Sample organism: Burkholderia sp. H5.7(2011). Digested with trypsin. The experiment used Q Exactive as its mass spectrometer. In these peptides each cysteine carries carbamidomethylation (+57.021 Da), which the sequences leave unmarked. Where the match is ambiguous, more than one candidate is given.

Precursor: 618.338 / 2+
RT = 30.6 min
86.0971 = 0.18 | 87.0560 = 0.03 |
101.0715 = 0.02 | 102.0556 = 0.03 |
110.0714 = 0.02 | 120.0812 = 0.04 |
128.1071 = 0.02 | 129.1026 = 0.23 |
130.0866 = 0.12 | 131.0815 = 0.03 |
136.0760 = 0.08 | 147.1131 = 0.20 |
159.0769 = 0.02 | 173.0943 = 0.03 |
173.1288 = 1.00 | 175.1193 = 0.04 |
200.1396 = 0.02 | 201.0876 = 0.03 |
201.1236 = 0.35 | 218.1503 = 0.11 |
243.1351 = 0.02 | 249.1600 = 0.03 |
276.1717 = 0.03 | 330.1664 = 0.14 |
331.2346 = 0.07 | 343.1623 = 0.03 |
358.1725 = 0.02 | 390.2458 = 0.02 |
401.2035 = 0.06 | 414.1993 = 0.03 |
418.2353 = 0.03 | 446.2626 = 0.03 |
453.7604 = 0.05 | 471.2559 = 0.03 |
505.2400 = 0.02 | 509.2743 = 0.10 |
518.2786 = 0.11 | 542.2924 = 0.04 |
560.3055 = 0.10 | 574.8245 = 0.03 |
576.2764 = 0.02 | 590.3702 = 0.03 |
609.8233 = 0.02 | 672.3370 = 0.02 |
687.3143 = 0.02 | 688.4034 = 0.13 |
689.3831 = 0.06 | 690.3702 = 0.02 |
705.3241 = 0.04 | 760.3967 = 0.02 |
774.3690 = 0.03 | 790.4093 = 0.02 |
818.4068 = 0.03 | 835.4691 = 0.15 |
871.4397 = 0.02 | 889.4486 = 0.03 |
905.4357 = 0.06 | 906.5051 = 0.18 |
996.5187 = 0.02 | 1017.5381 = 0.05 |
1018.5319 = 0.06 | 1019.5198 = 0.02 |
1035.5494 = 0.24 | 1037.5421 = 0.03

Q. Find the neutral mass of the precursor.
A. A neutral mass of 1234.661 Da follows from (m/z − 1.00728) × 2.

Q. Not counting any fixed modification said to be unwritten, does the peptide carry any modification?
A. No modifications to list.

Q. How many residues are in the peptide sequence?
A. 11 residues in total.

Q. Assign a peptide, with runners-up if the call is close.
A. SIEAFKNDLAK
Estimated confidence: high, 99%
Close rivals: nothing close

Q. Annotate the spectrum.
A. 147.1131 (y1); 218.1503 (y2); 331.2346 (y3); 446.2626 (y4); 560.3055 (y5); 688.4034 (y6); 835.4691 (y7); 418.2353 (y7^2); 906.5051 (y8); 453.7604 (y8^2); 1035.5494 (y9); 518.2786 (y9^2); 574.8245 (y10^2); 201.1236 (b2); 330.1664 (b3); 401.2035 (b4); 790.4093 (b7); 905.4357 (b8); 1018.5319 (b9); 129.1026 (y1-H2O); 130.0866 (y1-NH3); 200.1396 (y2-H2O); 542.2924 (y5-H2O); 1017.5381 (y9-H2O); 509.2743 (y9-H2O^2); 173.1288 (a2); 609.8233 (parent-NH3^2); 173.0943 (int. EA-CO); 201.0876 (int. EA); 243.1351 (int. IE); 276.1717 (int. FK); 343.1623 (int. NDL); 358.1725 (int. KND); 414.1993 (int. NDLA); 471.2559 (int. KNDL); 505.2400 (int. FKND); 86.0971 (imm. L/I); 87.0560 (imm. N); 102.0556 (imm. E); 120.0812 (imm. F)

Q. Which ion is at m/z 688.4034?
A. At m/z 688.4034: y6, corresponding to the last 6 residues (KNDLAK), charge 1+.

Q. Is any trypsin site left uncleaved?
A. 1, C-terminal to K6.